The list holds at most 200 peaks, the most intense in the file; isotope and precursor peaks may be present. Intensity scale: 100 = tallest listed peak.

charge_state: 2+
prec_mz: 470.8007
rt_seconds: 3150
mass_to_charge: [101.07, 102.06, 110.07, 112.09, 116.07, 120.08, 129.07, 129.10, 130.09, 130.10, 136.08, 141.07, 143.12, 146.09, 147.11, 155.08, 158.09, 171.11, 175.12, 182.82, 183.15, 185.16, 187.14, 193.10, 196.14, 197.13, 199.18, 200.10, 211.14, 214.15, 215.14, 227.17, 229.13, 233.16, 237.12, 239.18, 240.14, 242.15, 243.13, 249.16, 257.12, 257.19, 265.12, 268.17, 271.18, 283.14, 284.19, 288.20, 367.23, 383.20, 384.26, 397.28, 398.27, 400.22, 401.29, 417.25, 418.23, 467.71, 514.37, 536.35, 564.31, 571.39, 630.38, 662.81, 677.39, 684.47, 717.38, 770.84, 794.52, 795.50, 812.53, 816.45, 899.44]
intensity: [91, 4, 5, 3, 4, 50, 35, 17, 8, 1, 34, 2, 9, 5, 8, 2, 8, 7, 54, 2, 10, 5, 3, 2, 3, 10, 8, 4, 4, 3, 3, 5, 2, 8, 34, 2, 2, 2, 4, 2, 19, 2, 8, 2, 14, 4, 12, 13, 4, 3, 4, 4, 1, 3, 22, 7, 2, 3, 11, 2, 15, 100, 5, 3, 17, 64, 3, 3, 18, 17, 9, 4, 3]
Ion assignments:
175.12,y1+ +R
288.20,y2+ +I
401.29,y3+ +L
514.37,y4+ +I
571.39,y5+ +G
684.47,y6+ +L
812.53,y7+ +Q
129.07,b2+ +GA
257.12,b3+ +Q
158.09,y1-NH3+
271.18,y2-NH3+
384.26,y3-NH3+
795.50,y7-NH3+
101.07,a2+
229.13,a3+
143.12,internal LG-CO
171.11,internal LG
199.18,internal IL-CO
200.10,internal AQ
214.15,internal QL-CO
227.17,internal IL
242.15,internal QL
284.19,internal LGI
397.28,internal LGIL
112.09,imm(R-NH3)
Putative peptide: GAQLGILIR (near certain, 99%)
Formula: C42H77N13O11; Monoisotopic mass: 939.5866 Da; Precursor mass error: +0.3 ppm; Explained intensity: 60%; Backbone bonds with an ion: 7 of 8; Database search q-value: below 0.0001; Source protein: P-type Cu(+) transporter (HMPREF9195_02061, A0AA87TE69); Location: 417-425; Stretches of unproven order: G1-A2

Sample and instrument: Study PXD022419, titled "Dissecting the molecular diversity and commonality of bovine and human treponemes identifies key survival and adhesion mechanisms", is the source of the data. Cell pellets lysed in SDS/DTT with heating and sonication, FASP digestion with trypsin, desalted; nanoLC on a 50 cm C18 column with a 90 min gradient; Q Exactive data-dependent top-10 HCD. The sample: material: cell pellet. The protease here was trypsin. The measurements were made on Q Exactive.